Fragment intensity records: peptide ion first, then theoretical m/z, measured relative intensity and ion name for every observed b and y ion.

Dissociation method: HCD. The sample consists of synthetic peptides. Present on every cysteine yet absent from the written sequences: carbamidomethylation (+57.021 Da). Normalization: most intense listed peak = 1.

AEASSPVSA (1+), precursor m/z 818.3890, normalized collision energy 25
177.087 (0.01) (y2)
201.087 (0.02) (b2)
272.124 (0.04) (b3)
359.156 (0.02) (b4)
373.208 (1.00) (y4)
446.188 (0.08) (b5)
460.240 (0.15) (y5)
543.241 (0.03) (b6)
547.272 (0.04) (y6)
618.309 (0.06) (y7)
642.309 (0.16) (b7)
729.341 (0.09) (b8)

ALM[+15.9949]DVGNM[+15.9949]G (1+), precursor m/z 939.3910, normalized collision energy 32
185.128 (0.18) (b2)
223.075 (0.29) (y2)
332.164 (0.29) (b3)
337.118 (0.17) (y3)
394.139 (0.24) (y4)
447.191 (1.00) (b4)
493.208 (0.22) (y5)
546.259 (0.33) (b5)
603.281 (0.08) (b6)
717.324 (0.09) (b7)

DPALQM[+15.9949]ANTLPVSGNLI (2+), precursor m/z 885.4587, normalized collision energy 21
245.186 (0.08) (y2)
284.124 (0.03) (b3)
359.229 (0.02) (y3)
397.208 (0.05) (b4)
416.250 (0.05) (y4)
503.282 (0.24) (y5)
525.267 (0.05) (b5)
672.302 (0.05) (b6)
699.404 (1.00) (y7)
743.339 (0.06) (b7)
812.488 (0.06) (y8)
857.382 (0.05) (b8)
913.535 (0.01) (y9)
958.430 (0.10) (b9)
1071.514 (0.83) (b10)
1267.635 (0.16) (b12)
1354.667 (0.02) (b13)
1411.689 (0.01) (b14)
1525.732 (0.01) (b15)

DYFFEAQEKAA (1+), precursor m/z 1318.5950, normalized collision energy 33
279.098 (0.68) (b2)
289.187 (0.25) (y3)
418.230 (0.12) (y4)
426.166 (1.00) (b3)
546.288 (0.10) (y5)
573.234 (0.26) (b4)
617.325 (0.16) (y6)
702.277 (0.26) (b5)
746.368 (0.04) (y7)
773.314 (0.21) (b6)
893.436 (0.03) (y8)
901.373 (0.04) (b7)
1030.415 (0.06) (b8)
1040.505 (0.02) (y9)
1203.568 (0.01) (y10)
1229.547 (0.11) (b10)